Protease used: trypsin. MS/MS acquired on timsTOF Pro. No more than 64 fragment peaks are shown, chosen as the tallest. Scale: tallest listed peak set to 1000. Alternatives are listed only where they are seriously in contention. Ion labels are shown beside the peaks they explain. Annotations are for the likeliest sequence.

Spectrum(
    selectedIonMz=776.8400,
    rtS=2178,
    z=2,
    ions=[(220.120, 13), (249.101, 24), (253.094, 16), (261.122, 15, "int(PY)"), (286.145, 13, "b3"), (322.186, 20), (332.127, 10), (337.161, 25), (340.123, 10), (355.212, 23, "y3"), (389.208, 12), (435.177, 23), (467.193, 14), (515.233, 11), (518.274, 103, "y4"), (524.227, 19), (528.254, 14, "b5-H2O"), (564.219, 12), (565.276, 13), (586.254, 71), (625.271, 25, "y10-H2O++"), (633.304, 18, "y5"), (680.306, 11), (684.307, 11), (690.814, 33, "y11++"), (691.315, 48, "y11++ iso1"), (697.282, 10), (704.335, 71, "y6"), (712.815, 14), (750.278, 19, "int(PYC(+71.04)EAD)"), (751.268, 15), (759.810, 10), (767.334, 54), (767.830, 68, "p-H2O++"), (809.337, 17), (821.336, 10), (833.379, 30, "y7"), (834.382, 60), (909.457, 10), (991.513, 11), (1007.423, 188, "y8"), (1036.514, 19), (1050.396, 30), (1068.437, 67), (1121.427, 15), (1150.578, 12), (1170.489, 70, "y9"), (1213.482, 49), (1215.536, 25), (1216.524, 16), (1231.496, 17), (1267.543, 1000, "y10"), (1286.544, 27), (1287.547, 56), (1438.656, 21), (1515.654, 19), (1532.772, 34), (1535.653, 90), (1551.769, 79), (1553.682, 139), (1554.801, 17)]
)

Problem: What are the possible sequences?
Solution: DGLPYC(+71.04)EADYHAK (confidence 99%)

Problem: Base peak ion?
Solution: The ion y10 gives the peak at m/z 1267.543; it corresponds to the last 10 residues (PYCEADYHAK), charge 1+.

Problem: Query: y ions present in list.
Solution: y3, y4, y5, y6, y7, y8, y9, y10 and y11.

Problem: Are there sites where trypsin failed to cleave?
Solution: Zero.

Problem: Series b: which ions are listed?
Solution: b3.